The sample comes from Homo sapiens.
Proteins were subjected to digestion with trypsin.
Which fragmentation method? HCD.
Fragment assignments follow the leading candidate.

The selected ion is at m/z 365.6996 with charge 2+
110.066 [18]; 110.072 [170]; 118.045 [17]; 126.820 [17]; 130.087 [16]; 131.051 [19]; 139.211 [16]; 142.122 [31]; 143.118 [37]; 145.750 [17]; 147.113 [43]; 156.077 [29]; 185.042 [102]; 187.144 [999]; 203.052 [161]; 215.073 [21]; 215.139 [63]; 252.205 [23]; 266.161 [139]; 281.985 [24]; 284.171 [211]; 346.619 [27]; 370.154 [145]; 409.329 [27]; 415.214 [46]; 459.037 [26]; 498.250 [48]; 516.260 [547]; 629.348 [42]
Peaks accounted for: imm H = 110.07, y1-NH3 = 130.09, y1 = 147.11, a2 = 187.14, b2 = 215.14, y2-H2O = 266.16, y2 = 284.17, internal TMH = 370.15, y3 = 415.21, y4-H2O = 498.25, y4 = 516.26, y5 = 629.35
Peptide: TITMHK (confidence 0.99)
Mods: none
Molecular formula: C31H55N9O9S
Calculated mass: 729.3843 Da
Precursor mass error: +0.4 ppm
Intensity explained: 80%
Bonds covered: 5 of 5